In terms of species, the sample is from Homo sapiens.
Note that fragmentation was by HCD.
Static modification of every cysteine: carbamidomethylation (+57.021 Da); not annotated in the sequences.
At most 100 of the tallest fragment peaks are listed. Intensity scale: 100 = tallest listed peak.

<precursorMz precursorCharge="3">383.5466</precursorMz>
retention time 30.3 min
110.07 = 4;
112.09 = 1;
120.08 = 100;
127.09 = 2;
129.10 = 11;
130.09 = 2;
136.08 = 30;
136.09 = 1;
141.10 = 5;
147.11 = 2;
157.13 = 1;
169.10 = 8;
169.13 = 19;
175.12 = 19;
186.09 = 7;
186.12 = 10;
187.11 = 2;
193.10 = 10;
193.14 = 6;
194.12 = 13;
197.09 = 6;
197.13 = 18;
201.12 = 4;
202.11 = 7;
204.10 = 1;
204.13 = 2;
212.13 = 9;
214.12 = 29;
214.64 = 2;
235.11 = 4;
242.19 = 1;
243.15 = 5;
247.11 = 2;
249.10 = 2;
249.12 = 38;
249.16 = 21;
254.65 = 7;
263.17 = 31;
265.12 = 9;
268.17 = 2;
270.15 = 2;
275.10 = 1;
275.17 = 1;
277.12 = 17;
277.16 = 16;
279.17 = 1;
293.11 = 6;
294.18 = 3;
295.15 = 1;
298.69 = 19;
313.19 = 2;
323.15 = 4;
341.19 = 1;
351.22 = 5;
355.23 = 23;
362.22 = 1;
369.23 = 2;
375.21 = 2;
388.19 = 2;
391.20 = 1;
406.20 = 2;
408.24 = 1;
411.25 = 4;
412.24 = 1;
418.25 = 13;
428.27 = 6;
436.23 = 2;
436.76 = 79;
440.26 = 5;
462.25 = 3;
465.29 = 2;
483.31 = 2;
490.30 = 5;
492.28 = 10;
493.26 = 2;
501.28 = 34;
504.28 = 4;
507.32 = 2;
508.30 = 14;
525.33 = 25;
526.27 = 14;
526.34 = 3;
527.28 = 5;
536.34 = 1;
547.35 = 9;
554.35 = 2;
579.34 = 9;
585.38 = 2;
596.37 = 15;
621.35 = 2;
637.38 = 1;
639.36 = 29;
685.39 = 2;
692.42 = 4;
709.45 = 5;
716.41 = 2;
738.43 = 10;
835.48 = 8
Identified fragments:
| m/z | ion |
|---|---|
| 112.09 | imm. R-NH3 |
| 120.08 | imm. F |
| 136.08 | imm. Y |
| 141.10 | internal-AP-CO |
| 169.10 | internal-AP |
| 175.12 | y1 |
| 214.64 | y3^2 |
| 249.12 | a2 |
| 249.16 | internal-YL-CO |
| 254.65 | y4-NH3^2 |
| 263.17 | y4^2 |
| 265.12 | internal-EY-CO |
| 275.10 | internal-EY-H2O |
| 277.12 | b2 |
| 277.16 | internal-YL |
| 293.11 | internal-EY |
| 298.69 | y5^2 |
| 351.22 | internal-PPR |
| 355.23 | y6^2 |
| 388.19 | internal-EYL-H2O |
| 406.20 | internal-EYL |
| 411.25 | y3-NH3 |
| 428.27 | y3 |
| 436.76 | y7^2 |
| 492.28 | y8-H2O^2 |
| 501.28 | y8^2 |
| 507.32 | y4-H2O |
| 508.30 | y4-NH3 |
| 525.33 | y4 |
| 579.34 | y5-NH3 |
| 596.37 | y5 |
| 692.42 | y6-NH3 |
| 709.45 | y6 |
Suggested sequence: FEYLAPPRR - almost certain, 99%
PTMs: none; Molecular formula: C54H81N15O13; Calculated mass: 1147.6138 Da; Precursor mass error: +3.6 ppm; Backbone bonds with an ion: 7 of 8; Source protein: Cyclin-dependent kinase 9 (CDK9, P50750); Protein's organism: Homo sapiens; Residues whose order the peaks leave open: P7-R8